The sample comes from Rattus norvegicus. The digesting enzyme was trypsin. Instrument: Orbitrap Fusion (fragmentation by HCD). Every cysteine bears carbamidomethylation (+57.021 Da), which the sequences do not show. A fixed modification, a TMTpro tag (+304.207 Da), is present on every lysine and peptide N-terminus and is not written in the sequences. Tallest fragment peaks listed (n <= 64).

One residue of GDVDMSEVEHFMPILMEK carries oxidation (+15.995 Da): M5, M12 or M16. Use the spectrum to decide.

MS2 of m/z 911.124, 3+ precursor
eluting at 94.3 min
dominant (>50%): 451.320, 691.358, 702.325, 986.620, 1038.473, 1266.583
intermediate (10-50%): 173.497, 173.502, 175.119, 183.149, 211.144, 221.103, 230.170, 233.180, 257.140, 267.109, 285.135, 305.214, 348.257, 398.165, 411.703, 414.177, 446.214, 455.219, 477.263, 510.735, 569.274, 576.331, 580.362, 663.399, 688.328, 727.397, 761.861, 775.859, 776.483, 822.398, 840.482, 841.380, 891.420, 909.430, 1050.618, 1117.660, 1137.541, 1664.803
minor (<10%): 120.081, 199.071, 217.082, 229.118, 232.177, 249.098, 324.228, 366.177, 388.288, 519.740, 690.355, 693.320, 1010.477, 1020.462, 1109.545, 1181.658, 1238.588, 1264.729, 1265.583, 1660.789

M16 carries the modification: GDVDMSEVEHFMPILM[Oxidation]EK. Localization to M16 is in line with y4 at 840.482, b12^2 at 841.380 and y6 at 1050.618; localization to M12 is not. A fit to b10^2 at 702.325, b7 at 1038.473 and b9 at 1266.583 is obtained with M16 and not with M5.

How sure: high
Marked peaks: 120.081 imm F | 183.149 int(PI-CO) | 199.071 int(SE-H2O) | 211.144 int(PI) | 217.082 int(SE) | 229.118 int(EV) | 249.098 int(EH-H2O) | 257.140 int(HF-CO) | 267.109 int(EH) | 285.135 int(HF) | 305.214 cleaved tag | 324.228 int(PIL) | 366.177 int(VEH) | 414.177 int(EHF) | 451.320 y1 | 477.263 b2 | 576.331 b3 | 580.362 y2 | 663.399 y3-CH4SO | 691.358 b4 | 693.320 b10-H2O^2 | 702.325 b10^2 | 727.397 y3 | 775.859 b11^2 | 776.483 y4-CH4SO | 822.398 b5 | 840.482 y4 | 841.380 b12^2 | 891.420 b6-H2O | 909.430 b6 | 986.620 y6-CH4SO | 1010.477 a7 | 1020.462 b7-H2O | 1038.473 b7 | 1050.618 y6 | 1109.545 a8 | 1117.660 y7-CH4SO | 1137.541 b8 | 1181.658 y7 | 1238.588 a9 | 1264.729 y8-CH4SO | 1266.583 b9